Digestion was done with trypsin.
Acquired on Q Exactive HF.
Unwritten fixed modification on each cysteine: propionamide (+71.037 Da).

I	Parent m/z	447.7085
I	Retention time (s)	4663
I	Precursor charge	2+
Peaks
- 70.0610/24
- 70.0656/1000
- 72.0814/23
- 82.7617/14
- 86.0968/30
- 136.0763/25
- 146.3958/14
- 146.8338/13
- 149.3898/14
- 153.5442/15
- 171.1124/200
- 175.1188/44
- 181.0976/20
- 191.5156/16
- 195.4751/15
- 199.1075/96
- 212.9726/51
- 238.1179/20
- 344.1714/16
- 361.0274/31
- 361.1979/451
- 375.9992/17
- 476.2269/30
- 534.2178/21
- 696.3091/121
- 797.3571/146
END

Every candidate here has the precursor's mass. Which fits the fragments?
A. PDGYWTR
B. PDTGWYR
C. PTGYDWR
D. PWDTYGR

C; PTGYDWR. Ion types: b and y; matched: 2 for A, 2 for B, 7 for C and 2 for D.

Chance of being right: 98%
Peaks accounted for:
| m/z | ion |
|---|---|
| 175.1188 | y1 |
| 361.1979 | y2 |
| 476.2269 | y3 |
| 696.3091 | y5 |
| 797.3571 | y6 |
| 199.1075 | b2 |
| 534.2178 | b5 |
| 344.1714 | y2-NH3 |
| 181.0976 | b2-H2O |
| 238.1179 | b3-H2O |
| 171.1124 | a2 |
| 70.0656 | imm(P) |
| 136.0763 | imm(Y) |